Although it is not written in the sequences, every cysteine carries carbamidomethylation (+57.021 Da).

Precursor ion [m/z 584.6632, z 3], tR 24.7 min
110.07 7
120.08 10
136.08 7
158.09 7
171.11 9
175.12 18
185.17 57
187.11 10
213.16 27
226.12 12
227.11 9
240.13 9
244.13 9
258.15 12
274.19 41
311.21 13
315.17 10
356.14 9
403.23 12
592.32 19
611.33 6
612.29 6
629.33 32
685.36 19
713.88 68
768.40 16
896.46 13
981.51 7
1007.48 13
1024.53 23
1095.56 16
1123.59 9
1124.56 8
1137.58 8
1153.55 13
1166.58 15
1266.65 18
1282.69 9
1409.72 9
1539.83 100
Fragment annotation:
175.12: y(1)
274.19: y(2)
403.23: y(3)
629.33: y(5)
315.17: y(5)²⁺
592.32: y(10)²⁺
1282.69: y(11)
685.36: y(12)²⁺
713.88: y(13)²⁺
1539.83: y(14)
213.16: b(2)
158.09: y(1)-NH3
768.40: y(6)-NH3
896.46: y(7)-NH3
1024.53: y(8)-NH3
1095.56: y(9)-NH3
1409.72: y(13)-NH3
185.17: a(2)
171.11: internal LG
187.11: internal SV
226.12: internal GSV-H2O
244.13: internal GSV
258.15: internal LGS
Suggested sequence: VILGSVAAQQRPEEVR, firm, 99%
PTMs: none | Monoisotopic mass: 1750.9690 Da | Share of listed intensity explained: 77% | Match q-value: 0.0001 | From protein: Dipeptidyl peptidase 3 (DPP3, G1T090) | Residues the ladder does not order: V1-I2, A7-R11, P12-E13

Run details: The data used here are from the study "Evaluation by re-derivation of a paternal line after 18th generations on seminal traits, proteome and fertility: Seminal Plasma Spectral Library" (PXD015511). The sample was sourced from Oryctolagus cuniculus. Conditions of this sample: strain: paternal line R; material: seminal plasma; extract: 1D SDS-PAGE gel slices, in-gel trypsin digest. Digestion: trypsin. The instrument used was TripleTOF 5600.